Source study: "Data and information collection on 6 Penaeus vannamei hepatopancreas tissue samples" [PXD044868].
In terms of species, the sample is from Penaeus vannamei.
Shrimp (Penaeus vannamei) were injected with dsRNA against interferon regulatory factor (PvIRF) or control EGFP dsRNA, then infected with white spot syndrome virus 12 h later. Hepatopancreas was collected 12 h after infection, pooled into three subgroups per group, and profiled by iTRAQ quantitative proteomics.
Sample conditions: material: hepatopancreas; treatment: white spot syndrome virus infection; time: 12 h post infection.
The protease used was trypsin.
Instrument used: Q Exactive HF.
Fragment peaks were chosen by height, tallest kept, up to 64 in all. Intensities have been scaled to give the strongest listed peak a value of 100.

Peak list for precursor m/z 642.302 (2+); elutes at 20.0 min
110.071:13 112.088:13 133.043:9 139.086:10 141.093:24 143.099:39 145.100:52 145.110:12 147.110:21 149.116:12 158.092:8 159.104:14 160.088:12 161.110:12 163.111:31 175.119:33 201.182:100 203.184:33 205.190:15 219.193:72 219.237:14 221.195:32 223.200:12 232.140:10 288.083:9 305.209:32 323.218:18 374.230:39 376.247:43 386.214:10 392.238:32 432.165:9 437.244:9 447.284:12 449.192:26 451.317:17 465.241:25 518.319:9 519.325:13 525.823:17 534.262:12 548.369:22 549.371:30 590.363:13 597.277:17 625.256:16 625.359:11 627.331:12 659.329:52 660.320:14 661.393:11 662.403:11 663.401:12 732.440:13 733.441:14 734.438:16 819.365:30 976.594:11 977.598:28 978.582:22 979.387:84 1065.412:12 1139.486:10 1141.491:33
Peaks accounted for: 175.119 (y1), 232.140 (y2), 449.192 (y4), 659.329 (y6), 819.365 (y7), 465.241 (b1), 158.092 (y1-NH3), 432.165 (y4-NH3), 437.244 (a1), 597.277 (a2), 112.088 (Imm-R-NH3), 133.043 (Imm-C(cam))
Putative peptide: (+304.21)-C(+57.02)C(+57.02)PIGC(+57.02)GR
Reliability: 0.99
Chemical formula: C43[13C]7H86N17[15N]O15S3; Calculated mass: 1282.5887 Da; Explained intensity: 17%; Bonds covered: 5 of 7; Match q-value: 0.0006; Neutral mass: 1282.589 Da; Order not fixed by the main ion series: P3-I4, G5-C6